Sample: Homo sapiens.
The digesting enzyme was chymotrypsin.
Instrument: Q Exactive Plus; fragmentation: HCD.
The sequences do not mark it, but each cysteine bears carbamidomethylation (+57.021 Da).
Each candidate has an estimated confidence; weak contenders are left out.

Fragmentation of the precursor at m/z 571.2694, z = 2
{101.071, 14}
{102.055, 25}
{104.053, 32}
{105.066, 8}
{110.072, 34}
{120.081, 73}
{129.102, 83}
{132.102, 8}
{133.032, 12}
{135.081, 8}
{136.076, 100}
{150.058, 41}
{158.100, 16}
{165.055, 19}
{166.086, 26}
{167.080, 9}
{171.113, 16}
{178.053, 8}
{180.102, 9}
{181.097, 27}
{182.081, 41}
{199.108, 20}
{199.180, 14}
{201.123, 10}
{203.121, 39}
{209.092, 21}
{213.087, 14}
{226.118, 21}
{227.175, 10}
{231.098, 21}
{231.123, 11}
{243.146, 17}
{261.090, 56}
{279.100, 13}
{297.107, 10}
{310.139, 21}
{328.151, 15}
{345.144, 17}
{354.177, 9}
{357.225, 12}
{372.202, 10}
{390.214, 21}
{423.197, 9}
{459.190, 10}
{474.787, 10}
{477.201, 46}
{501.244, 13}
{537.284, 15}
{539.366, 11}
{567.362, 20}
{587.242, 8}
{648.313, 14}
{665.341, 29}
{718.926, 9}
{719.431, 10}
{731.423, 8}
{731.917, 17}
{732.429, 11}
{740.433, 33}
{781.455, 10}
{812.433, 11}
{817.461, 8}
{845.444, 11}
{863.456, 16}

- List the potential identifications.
  NKFFQPTEM (99%)

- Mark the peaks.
  - 101.071: imm(Q)
- 102.055: imm(E)
- 104.053: imm(M)
- 120.081: imm(F)
- 150.058: y1
- 226.118: b2-NH3
- 243.146: b2
- 261.090: y2-H2O
- 279.100: y2
- 310.139: int PTE-H2O
- 328.151: int PTE
- 372.202: b3-H2O
- 390.214: b3
- 459.190: y4-H2O
- 477.201: y4
- 537.284: b4
- 648.313: b5-NH3
- 665.341: b5

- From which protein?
  AP-2 complex subunit alpha-1 (AP2A1, O95782), residues 862 to 870 (other genes whose proteins hold it: 1).

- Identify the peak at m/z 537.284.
  For m/z 537.284, the assignment is b4: the first 4 residues (NKFF), charge 1+.

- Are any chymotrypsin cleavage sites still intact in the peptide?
  Uncut after F3 and F4; total 2.